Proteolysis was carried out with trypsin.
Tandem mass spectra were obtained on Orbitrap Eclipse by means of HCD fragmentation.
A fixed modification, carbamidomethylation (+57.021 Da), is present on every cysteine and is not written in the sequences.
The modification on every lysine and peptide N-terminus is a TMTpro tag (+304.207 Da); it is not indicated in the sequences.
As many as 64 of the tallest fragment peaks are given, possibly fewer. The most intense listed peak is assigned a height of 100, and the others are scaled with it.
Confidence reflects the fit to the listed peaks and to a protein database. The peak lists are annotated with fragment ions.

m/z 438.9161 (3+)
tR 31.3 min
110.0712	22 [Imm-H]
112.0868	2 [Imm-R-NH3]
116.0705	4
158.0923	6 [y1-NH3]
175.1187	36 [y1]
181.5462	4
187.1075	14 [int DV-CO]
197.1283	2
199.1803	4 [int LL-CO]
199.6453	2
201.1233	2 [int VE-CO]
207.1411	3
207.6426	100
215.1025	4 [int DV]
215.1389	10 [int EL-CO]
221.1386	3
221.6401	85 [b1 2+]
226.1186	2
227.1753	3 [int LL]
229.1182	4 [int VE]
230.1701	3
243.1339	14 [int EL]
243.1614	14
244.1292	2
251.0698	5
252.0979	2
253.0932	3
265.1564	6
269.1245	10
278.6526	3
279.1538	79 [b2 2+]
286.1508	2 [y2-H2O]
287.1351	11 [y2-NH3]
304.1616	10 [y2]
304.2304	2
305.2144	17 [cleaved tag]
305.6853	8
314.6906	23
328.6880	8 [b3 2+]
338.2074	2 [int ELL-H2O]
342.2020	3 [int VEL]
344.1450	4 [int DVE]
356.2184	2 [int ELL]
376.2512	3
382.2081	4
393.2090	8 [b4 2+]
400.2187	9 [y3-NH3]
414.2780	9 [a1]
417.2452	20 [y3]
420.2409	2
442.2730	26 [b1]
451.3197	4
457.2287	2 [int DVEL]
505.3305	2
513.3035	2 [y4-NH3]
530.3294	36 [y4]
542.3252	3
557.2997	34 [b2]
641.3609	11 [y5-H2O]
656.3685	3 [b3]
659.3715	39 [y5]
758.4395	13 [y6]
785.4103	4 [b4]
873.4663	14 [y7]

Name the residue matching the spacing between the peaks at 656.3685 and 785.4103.
The gap is 129.0418, which matches glutamate (E), residue mass 129.0426.

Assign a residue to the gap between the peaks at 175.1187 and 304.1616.
The difference is 129.0429, which corresponds to glutamate (E), residue mass 129.0426.

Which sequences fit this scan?
HDVELLER (99%)

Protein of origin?
Aspartate beta-hydroxylase domain-containing protein 2 (Asphd2, Q80VP9), residues 160 to 167.

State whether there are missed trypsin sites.
Zero.

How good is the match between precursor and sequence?
Calc. m/z 438.9161, error +0.1 ppm.

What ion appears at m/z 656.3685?
Assignment for m/z 656.3685: b3, i.e. the first 3 residues (HDV), charge 1+.